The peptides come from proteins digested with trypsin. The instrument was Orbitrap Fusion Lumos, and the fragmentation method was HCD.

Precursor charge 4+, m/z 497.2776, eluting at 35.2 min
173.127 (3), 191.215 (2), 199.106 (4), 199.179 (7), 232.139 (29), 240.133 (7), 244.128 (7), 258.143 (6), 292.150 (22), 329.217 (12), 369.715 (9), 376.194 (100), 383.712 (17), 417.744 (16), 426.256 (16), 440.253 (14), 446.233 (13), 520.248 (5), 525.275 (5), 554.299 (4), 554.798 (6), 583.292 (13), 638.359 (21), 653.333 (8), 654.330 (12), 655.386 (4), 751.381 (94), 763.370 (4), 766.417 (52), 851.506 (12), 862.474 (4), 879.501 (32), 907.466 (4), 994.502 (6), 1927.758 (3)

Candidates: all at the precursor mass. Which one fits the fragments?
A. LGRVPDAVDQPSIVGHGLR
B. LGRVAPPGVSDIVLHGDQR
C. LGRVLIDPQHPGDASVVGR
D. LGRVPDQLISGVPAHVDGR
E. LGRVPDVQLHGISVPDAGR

It is D, LGRVPDQLISGVPAHVDGR.

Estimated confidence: 99%
Interpreted peaks: y7^2 376.194, y7 751.381, b7 766.417, b8 879.501, y2 232.139, y5^2 292.150, b6 638.359, b7^2 383.712, b8^2 440.253, y5 583.292, y4 446.233, a8 851.506, y6 654.330, int. ISG-18 240.133, int. SGV 244.128, y10 994.502, int. ISG 258.143, int. PAHVD 520.248, y9 907.466, y11^2 554.299, b8-17 862.474